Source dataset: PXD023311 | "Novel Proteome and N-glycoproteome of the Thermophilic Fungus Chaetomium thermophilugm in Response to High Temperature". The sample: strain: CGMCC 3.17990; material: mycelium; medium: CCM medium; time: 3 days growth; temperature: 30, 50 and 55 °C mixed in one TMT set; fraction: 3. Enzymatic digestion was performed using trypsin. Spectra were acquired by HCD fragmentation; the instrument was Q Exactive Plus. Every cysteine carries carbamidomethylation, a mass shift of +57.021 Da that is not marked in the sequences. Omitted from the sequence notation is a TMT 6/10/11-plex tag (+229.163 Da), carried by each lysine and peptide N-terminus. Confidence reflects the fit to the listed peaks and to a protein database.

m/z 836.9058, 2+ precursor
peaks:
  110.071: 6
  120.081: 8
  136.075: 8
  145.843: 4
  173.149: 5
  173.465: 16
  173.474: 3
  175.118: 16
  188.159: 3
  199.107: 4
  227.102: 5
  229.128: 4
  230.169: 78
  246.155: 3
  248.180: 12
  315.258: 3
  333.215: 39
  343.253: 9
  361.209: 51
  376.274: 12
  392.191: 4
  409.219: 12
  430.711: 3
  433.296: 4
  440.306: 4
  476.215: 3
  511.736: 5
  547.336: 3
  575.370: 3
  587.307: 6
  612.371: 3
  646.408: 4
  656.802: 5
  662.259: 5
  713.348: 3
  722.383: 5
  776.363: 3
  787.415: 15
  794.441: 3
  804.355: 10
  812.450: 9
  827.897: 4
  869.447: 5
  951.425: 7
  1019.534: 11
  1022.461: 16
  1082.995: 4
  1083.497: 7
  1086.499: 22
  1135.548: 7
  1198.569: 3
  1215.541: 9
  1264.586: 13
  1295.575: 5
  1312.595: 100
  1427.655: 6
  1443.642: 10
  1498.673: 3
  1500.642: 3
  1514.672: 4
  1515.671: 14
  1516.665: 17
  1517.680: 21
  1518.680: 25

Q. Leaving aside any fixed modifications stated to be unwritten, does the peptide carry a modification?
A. No modifications to list.

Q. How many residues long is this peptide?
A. It contains 12 residues.

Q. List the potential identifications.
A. MPEGCFALEYAR
Chance of being right: 0.99

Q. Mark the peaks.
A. y11 at 1312.595, tag ion at 230.169, b1 at 361.209, a1 at 333.215, y9 at 1086.499, b7 at 1022.461, y1 at 175.118, b9 at 1264.586, y3 at 409.219, b5 at 804.355, y10 at 1215.541, Imm-F at 120.081, Imm-Y at 136.075, b6 at 951.425, b8 at 1135.548, b3 at 587.307, b10 at 1427.655, y7 at 869.447, y11-NH3 at 1295.575, y6 at 722.383, y11^2 at 656.802, PEGCFA internal at 662.259, PE internal at 227.102, prec-H2O^2 at 827.897, PE-CO internal at 199.107, y2-NH3 at 229.128, y3-NH3 at 392.191, a5 at 776.363, y2 at 246.155, b11 at 1498.673

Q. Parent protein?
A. C-8 sterol isomerase (CTHT_0062240, G0SE32, Chaetomium thermophilum), residues 187 to 198.

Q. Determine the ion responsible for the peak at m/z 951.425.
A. The ion at m/z 951.425 is b6, corresponding to the first 6 residues (MPEGCF), charge 1+.